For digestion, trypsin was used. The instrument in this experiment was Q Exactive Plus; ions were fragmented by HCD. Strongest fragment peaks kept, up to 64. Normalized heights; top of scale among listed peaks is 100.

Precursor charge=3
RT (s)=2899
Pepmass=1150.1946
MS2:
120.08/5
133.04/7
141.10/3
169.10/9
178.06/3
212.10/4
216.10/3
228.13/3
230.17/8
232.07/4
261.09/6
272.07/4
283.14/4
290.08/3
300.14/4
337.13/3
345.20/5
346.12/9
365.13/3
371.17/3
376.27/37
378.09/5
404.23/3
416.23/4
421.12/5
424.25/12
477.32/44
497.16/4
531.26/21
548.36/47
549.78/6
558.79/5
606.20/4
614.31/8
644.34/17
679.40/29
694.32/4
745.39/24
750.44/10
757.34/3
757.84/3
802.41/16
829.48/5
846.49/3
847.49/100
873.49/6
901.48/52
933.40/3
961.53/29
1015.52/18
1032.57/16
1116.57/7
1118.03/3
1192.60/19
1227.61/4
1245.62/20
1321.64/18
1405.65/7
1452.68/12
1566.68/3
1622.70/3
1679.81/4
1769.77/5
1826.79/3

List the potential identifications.
(tmt)-DADLTGVNTEC(cam)C(cam)GFGGLMEC(cam)ANPAMATK(tmt)
Probability correct: 99%

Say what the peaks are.
mz,ion
120.08,immonium F
133.04,immonium C(cam)
141.10,internal PA-CO
169.10,internal PA
212.10,internal NP
216.10,internal NT
228.13,internal GGL
230.17,tag ion
232.07,internal C(cam)A
261.09,internal ME
272.07,internal EC(cam)-H2O
283.14,internal ANP
290.08,internal EC(cam)
300.14,internal PAM
345.20,b1
346.12,internal C(cam)AN
365.13,internal C(cam)GF
371.17,internal PAMA
376.27,y1
378.09,internal C(cam)C(cam)G
416.23,b2
421.12,internal MEC(cam)
424.25,y6++
477.32,y2
531.26,b3
548.36,y3
644.34,b4
679.40,y4
745.39,b5
750.44,y5
802.41,b6
829.48,y6-H2O
847.49,y6
873.49,a7
901.48,b7
961.53,y7
1015.52,b8
1032.57,y8
1116.57,b9
1192.60,y9
1227.61,b10-H2O
1245.62,b10
1321.64,y10
1405.65,b11
1452.68,y11
1622.70,b13
1679.81,y14
1769.77,b14
1826.79,b15

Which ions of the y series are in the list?
y1, y2, y3, y4, y5, y6, y7, y8, y9, y10, y11 and y14.

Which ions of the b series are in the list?
b1, b2, b3, b4, b5, b6, b7, b8, b9, b10, b11, b13, b14 and b15.

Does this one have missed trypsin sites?
No missed sites.

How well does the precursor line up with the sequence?
The expected m/z is 1150.1954, making the error -0.7 ppm.